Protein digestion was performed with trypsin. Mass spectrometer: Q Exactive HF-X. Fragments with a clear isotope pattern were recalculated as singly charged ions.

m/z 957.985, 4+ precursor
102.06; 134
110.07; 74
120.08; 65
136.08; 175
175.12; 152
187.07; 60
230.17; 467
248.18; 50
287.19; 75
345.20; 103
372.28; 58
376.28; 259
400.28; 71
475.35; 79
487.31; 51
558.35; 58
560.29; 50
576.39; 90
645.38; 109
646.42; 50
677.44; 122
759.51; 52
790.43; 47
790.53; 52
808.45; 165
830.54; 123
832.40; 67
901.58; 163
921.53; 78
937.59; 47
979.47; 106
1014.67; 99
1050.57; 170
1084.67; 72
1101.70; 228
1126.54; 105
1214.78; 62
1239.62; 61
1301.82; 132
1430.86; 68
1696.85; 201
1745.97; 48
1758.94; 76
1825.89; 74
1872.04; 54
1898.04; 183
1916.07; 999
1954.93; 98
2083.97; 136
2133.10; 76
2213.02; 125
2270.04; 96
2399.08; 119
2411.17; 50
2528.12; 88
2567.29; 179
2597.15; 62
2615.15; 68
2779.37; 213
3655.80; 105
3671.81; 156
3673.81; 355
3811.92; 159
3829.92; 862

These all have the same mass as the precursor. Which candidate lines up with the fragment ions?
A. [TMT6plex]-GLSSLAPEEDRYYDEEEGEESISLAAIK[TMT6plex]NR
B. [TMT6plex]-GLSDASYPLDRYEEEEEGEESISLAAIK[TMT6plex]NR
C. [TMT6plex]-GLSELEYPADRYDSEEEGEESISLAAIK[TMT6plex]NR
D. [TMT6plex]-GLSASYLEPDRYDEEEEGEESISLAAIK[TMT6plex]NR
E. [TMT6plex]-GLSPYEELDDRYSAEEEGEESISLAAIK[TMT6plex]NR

D
The b and y ions that match come to 22 for A, 24 for B, 22 for C, 32 for D and 22 for E.

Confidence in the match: very high
Annotated peaks:
102.06,imm E
136.08,imm Y
175.12,y1
187.07,int(EG)
230.17,tag ion
287.19,b1
372.28,a2
400.28,b2
487.31,b3
558.35,b4
645.38,b5
646.42,y3
759.51,y4
790.43,b6-H2O
808.45,b6
830.54,y5
901.58,y6
921.53,b7
1014.67,y7
1050.57,b8
1084.67,y8-NH3
1101.70,y8
1214.78,y9
1301.82,y10
1430.86,y11
1696.85,b13
1745.97,y14
1825.89,b14
1954.93,b15
2083.97,b16
2133.10,y17
2213.02,b17
2270.04,b18
2399.08,b19
2411.17,y19
2528.12,b20
2567.29,y20
2597.15,b21-H2O
2615.15,b21
2779.37,y22